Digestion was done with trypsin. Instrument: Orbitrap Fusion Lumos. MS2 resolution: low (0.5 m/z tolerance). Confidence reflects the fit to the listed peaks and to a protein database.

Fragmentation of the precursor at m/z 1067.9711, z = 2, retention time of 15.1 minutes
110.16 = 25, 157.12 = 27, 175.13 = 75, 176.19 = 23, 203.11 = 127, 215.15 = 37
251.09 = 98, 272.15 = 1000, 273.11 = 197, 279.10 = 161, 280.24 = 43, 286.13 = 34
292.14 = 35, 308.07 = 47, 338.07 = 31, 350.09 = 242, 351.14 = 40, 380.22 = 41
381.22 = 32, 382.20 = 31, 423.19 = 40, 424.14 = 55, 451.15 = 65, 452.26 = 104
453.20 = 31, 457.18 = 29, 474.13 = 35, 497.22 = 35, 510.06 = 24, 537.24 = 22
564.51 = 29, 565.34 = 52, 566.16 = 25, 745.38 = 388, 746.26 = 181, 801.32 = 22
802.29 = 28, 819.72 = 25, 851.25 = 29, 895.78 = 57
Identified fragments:
175.13  y1+
272.15  y2+
745.38  y6+
279.10  b2+
350.09  b3+
497.22  b4+
157.12  y1-H2O+
802.29  b6-H2O+
251.09  a2+
351.14  b3+ M+1
746.26  y6+ M+1
Potential peptides:
#1 M(ox)MAFC(cam)YQILTDPNFDPR, 0.65
#2 MM(ox)AFC(cam)YQILTDPNFDPR, 0.25